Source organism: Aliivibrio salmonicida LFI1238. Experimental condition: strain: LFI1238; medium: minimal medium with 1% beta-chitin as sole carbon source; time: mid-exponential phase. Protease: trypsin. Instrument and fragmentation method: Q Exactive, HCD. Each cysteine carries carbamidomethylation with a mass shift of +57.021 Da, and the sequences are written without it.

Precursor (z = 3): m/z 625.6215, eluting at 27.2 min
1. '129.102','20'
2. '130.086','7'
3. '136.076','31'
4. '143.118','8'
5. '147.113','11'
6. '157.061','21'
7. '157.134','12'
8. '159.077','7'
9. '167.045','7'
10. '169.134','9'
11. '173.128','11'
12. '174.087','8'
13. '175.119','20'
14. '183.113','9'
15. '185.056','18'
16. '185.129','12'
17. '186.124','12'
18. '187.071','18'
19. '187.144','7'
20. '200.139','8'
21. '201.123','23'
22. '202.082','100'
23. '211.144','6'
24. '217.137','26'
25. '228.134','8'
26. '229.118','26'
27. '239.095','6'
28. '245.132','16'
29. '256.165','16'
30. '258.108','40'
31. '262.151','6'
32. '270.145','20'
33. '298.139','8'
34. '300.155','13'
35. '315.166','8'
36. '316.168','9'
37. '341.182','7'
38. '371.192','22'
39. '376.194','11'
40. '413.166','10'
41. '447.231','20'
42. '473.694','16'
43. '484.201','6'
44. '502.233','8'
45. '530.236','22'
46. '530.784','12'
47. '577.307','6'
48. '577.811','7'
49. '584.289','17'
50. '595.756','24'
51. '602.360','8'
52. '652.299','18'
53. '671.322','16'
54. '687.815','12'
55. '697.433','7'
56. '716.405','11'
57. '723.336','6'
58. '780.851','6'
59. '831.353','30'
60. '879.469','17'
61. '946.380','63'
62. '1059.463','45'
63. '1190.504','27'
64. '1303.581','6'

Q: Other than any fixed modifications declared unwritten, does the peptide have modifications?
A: None to report.

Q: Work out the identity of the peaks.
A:
m/z 157.134: internal-AL-CO
m/z 159.077: internal-DA-CO
m/z 174.087: a2
m/z 175.119: y1
m/z 185.056: b2-NH3
m/z 185.129: internal-AL
m/z 187.071: internal-DA
m/z 200.139: internal-NL-CO
m/z 201.123: internal-LD-CO
m/z 202.082: b2
m/z 217.137: internal-LM-CO
m/z 228.134: internal-NL
m/z 229.118: internal-LD
m/z 245.132: internal-LM
m/z 256.165: internal-AAL
m/z 258.108: internal-DAA
m/z 262.151: y2
m/z 298.139: b3-NH3
m/z 300.155: internal-LDA
m/z 315.166: b3
m/z 316.168: internal-ALM
m/z 371.192: internal-LDAA
m/z 376.194: y3
m/z 413.166: b4-NH3
m/z 447.231: y4
m/z 473.694: y8++
m/z 484.201: b5-NH3
m/z 530.236: y9++
m/z 584.289: y5
m/z 595.756: y10++
m/z 652.299: y11++
m/z 671.322: y6
m/z 687.815: y12++
m/z 723.336: y13++
m/z 780.851: y14++
m/z 831.353: y7
m/z 946.380: y8
m/z 1059.463: y9
m/z 1190.504: y10
m/z 1303.581: y11

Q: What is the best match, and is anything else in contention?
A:
#1 SNLDAALMIDCSHANSR | very high, 99%

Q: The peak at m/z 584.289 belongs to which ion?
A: The peak at m/z 584.289 is the ion y5, which here means the last 5 residues (HANSR), charge 1+.

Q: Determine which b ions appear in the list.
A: b2 and b3.